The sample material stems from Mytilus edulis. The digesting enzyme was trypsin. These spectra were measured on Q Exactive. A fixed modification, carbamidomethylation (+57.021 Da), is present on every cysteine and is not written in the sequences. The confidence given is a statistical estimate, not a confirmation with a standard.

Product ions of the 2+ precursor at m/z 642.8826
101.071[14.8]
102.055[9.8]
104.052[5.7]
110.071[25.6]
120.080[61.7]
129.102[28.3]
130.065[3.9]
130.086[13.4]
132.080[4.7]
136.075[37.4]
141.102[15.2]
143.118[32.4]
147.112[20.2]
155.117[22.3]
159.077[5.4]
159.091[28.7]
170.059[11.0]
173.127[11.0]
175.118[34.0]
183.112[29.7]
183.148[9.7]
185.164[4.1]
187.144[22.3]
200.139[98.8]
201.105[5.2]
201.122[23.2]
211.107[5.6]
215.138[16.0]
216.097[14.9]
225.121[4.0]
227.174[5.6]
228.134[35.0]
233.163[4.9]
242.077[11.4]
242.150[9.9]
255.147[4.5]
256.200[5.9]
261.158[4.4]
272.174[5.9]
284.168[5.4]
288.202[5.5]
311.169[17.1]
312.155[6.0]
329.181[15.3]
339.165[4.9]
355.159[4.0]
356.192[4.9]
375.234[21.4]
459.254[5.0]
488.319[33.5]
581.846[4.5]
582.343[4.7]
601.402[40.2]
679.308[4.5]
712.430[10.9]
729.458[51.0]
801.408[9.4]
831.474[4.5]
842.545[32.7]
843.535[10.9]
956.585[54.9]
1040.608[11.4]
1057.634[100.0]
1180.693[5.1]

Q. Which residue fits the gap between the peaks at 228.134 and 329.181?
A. The separation is 101.047, consistent with threonine (T) at residue mass 101.048.

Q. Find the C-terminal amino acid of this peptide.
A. Arginine [R].

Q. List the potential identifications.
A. NLTNLQILSLR
Conf.: 0.99

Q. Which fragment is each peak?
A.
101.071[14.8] [imm Q]
102.055[9.8] [?]
104.052[5.7] [?]
110.071[25.6] [?]
120.080[61.7] [?]
129.102[28.3] [?]
130.065[3.9] [?]
130.086[13.4] [?]
132.080[4.7] [?]
136.075[37.4] [?]
141.102[15.2] [?]
143.118[32.4] [?]
147.112[20.2] [?]
155.117[22.3] [?]
159.077[5.4] [?]
159.091[28.7] [?]
170.059[11.0] [?]
173.127[11.0] [internal LS-CO]
175.118[34.0] [y1]
183.112[29.7] [internal LS-H2O]
183.148[9.7] [?]
185.164[4.1] [?]
187.144[22.3] [internal LT-CO]
200.139[98.8] [a2]
201.105[5.2] [?]
201.122[23.2] [internal LS]
211.107[5.6] [b2-NH3]
215.138[16.0] [internal LT]
216.097[14.9] [internal TN]
225.121[4.0] [?]
227.174[5.6] [internal IL]
228.134[35.0] [b2]
233.163[4.9] [?]
242.077[11.4] [?]
242.150[9.9] [internal LQ]
255.147[4.5] [?]
256.200[5.9] [?]
261.158[4.4] [?]
272.174[5.9] [?]
284.168[5.4] [?]
288.202[5.5] [y2]
311.169[17.1] [b3-H2O]
312.155[6.0] [b3-NH3]
329.181[15.3] [b3]
339.165[4.9] [?]
355.159[4.0] [?]
356.192[4.9] [internal NLQ]
375.234[21.4] [y3]
459.254[5.0] [?]
488.319[33.5] [y4]
581.846[4.5] [?]
582.343[4.7] [?]
601.402[40.2] [y5]
679.308[4.5] [?]
712.430[10.9] [y6-NH3]
729.458[51.0] [y6]
801.408[9.4] [?]
831.474[4.5] [?]
842.545[32.7] [y7]
843.535[10.9] [?]
956.585[54.9] [y8]
1040.608[11.4] [y9-NH3]
1057.634[100.0] [y9]
1180.693[5.1] [?]

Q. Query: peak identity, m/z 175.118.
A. You are looking at y1 at m/z 175.118, which corresponds to the last residue (R), charge 1+.